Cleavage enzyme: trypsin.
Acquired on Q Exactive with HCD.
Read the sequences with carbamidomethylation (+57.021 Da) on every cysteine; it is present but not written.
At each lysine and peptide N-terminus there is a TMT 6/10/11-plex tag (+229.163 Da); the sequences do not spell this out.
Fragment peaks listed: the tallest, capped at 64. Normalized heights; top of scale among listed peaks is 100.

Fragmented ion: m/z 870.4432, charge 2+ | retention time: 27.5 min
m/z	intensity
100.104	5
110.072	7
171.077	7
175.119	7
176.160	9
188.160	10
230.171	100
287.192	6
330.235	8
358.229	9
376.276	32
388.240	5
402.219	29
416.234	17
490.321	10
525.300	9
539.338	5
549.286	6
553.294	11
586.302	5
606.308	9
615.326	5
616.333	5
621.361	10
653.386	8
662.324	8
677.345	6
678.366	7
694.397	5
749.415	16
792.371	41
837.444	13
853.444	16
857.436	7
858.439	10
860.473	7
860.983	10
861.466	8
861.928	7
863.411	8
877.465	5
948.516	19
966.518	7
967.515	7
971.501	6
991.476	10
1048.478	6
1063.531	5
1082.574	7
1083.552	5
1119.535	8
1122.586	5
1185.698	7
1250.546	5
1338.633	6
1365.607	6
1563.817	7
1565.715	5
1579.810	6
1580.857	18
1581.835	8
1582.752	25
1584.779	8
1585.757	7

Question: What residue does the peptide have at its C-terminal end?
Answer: Lysine, K.

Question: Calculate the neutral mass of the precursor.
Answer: It is 1738.872 Da, since (m/z − 1.00728) × 2 gives that value.

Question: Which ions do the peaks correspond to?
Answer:
| m/z | ion |
|---|---|
| 230.171 | tag ion |
| 287.192 | b1 |
| 376.276 | y1 |
| 402.219 | b2 |
| 490.321 | y2 |
| 549.286 | b3 |
| 606.308 | b4 |
| 621.361 | y3 |
| 677.345 | b5 |
| 749.415 | y5 |
| 792.371 | b6 |
| 861.928 | parent-NH3++ |
| 863.411 | b7 |
| 877.465 | y6 |
| 948.516 | y7 |
| 991.476 | b8 |
| 1048.478 | b9 |
| 1063.531 | y8 |
| 1119.535 | b10 |

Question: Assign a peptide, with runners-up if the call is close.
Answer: GDFGADAQGAMNK
Posterior probability: 99%